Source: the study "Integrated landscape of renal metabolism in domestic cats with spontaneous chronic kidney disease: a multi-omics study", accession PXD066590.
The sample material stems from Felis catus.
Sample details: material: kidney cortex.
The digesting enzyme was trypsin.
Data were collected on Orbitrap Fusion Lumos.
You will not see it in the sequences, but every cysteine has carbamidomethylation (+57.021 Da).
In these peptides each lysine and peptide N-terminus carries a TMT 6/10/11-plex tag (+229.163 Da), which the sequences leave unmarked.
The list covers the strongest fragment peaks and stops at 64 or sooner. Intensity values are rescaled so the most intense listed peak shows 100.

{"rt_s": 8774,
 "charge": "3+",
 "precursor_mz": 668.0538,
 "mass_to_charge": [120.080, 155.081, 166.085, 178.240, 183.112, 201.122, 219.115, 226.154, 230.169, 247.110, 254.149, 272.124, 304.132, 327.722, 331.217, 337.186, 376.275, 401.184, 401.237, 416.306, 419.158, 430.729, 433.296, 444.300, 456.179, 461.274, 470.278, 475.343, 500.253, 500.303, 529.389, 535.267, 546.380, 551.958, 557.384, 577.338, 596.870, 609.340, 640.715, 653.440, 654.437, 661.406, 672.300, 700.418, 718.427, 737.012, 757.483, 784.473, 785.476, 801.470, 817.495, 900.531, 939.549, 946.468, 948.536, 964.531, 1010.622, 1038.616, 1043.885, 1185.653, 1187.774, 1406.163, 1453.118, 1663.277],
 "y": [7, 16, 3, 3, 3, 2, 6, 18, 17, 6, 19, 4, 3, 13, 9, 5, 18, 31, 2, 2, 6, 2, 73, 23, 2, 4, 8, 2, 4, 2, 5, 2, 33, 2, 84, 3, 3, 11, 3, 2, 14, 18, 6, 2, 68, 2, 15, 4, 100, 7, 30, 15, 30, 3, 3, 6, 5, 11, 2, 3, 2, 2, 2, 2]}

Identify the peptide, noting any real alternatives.
TLLPMPGVM(ox)VGDIGK
Match confidence: 99%

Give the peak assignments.
internal PG 155.081
internal VM(ox)-CO 219.115
cleaved tag 230.169
internal VM(ox) 247.110
internal PGV 254.149
internal VGD 272.124
internal GVM(ox) 304.132
b1 331.217
y1 376.275
internal PGVM(ox) 401.184
a2 416.306
internal M(ox)VGD 419.158
y2 433.296
b2 444.300
internal PGVM(ox)V 500.253
a3 529.389
y3 546.380
b3 557.384
y10-CH4SO++ 577.338
y10++ 609.340
b4 654.437
y4 661.406
y5-H2O 700.418
y5 718.427
a5 757.483
b5 785.476
y6 817.495
y7-CH4SO 900.531
b7 939.549
y7 964.531
a8 1010.622
b8 1038.616
b9 1185.653

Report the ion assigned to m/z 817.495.
The signal at m/z 817.495 is annotated y6: the last 6 residues (VGDIGK), charge 1+.

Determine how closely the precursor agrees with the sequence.
Calculated m/z 668.0542 implies an error of -0.6 ppm.

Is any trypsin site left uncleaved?
None present.